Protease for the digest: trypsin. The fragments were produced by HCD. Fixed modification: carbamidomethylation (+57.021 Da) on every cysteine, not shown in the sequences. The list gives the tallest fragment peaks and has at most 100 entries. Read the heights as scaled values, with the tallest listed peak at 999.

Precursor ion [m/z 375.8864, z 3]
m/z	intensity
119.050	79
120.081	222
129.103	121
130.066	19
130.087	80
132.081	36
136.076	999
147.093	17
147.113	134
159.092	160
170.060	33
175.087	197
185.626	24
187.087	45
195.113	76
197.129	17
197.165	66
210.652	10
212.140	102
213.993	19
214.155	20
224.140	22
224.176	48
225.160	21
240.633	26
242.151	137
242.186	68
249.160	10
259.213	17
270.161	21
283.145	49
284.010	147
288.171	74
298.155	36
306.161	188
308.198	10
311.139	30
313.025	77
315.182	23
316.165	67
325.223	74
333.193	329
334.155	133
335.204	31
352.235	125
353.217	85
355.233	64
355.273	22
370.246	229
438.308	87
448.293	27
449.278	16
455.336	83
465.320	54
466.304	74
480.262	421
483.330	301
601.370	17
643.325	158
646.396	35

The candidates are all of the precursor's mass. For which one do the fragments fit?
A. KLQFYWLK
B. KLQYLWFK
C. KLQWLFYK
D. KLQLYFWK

D: KLQLYFWK.

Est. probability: 0.99
Fragment assignments: 120.081 -> F immonium; 129.103 -> y1-H2O; 130.087 -> y1-NH3; 136.076 -> Y immonium; 147.113 -> y1; 159.092 -> W immonium; 185.626 -> b3 2+; 214.155 -> LQ-CO internal; 224.176 -> b2-H2O; 225.160 -> b2-NH3; 240.633 -> y3 2+; 242.151 -> LQ internal; 242.186 -> b2; 283.145 -> YF-CO internal; 306.161 -> FW-CO internal; 311.139 -> YF internal; 315.182 -> y2-H2O; 316.165 -> y2-NH3; 333.193 -> y2; 334.155 -> FW internal; 352.235 -> b3-H2O; 353.217 -> b3-NH3; 355.233 -> LQL internal; 370.246 -> b3; 455.336 -> a4; 465.320 -> b4-H2O; 466.304 -> b4-NH3; 480.262 -> y3; 483.330 -> b4; 643.325 -> y4; 646.396 -> b5